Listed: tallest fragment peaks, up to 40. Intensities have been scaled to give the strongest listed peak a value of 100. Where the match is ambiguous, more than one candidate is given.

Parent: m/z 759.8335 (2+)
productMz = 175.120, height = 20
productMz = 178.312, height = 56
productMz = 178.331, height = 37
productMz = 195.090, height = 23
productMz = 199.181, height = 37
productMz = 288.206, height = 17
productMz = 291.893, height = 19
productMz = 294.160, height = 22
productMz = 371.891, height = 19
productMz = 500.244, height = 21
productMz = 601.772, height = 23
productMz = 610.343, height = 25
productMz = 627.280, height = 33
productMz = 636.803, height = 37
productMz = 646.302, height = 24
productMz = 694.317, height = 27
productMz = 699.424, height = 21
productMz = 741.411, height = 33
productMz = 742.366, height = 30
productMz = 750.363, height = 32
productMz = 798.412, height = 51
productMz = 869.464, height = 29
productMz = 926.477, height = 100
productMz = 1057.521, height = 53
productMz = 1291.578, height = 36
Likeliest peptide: MDGSAMGAGMHGLQR (confidence 99%)
Calculated mass: 1517.6537 Da
Error: -0.8 ppm
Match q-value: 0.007
Order taken from the database: G3-A5, G7-A8, G9-M10, H11-Q14
Ions assigned: 175.120 (y(1)), 610.343 (y(5)), 636.803 (y(13)(2+)), 694.317 (y(14)(2+)), 798.412 (y(7)), 926.477 (y(9)), 1057.521 (y(10))

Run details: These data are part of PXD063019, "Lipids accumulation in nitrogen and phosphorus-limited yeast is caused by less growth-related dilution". Species in the dataset: Yarrowia lipolytica and Rhodotorula toruloides. Conditions of this sample: strain: IFO0880; material: cells; method: label-free data-dependent acquisition, Orbitrap Fusion Lumos. The peptides result from digestion with trypsin. Peptides were fragmented with HCD.